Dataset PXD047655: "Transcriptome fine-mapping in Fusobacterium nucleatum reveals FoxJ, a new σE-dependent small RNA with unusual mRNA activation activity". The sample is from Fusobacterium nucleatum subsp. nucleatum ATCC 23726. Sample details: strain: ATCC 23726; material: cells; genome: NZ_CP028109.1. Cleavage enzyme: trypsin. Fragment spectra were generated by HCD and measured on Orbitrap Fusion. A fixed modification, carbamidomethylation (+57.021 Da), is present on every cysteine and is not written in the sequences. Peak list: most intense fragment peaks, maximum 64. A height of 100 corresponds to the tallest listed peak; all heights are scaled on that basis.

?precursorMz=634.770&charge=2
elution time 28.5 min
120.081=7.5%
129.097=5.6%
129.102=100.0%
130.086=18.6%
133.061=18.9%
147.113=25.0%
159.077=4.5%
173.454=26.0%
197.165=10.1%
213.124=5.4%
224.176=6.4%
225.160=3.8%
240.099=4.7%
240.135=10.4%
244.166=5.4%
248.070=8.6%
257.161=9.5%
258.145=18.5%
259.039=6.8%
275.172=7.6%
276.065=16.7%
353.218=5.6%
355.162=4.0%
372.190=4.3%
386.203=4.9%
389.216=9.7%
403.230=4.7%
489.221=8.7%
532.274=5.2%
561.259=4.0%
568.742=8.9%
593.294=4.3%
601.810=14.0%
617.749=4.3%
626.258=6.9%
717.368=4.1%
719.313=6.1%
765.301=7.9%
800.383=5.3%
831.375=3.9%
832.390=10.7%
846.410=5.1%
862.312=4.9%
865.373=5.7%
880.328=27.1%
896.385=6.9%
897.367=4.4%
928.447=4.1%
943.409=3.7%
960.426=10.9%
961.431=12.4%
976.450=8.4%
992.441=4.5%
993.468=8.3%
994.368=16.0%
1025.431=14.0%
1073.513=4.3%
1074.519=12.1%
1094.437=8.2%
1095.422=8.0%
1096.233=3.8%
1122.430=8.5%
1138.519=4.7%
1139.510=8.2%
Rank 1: DCFERGDNQK (prob. 99%)
Formula: C50H77N17O20S
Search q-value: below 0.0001
Protein match: Beta-eliminating lyase (tnaA, D5RF17)
Species: Fusobacterium nucleatum
Residues the ladder does not order: D1-C2
Peak labels: 129.102 = y1-H2O, 880.328 = b7, 147.113 = y1, 130.086 = y1-NH3, 258.145 = y2-NH3, 276.065 = b2, 994.368 = b8, 389.216 = y3, 257.161 = y2-H2O, 568.742 = y9-NH3²⁺, 248.070 = a2, 1122.430 = b9, 976.450 = y8-NH3, 993.468 = y8, 1094.437 = a9, 765.301 = b6, 275.172 = y2, 120.081 = F immonium, 626.258 = parent-NH3²⁺, 846.410 = y7, 862.312 = b7-H2O, 372.190 = y3-NH3, 717.368 = y6, 561.259 = y5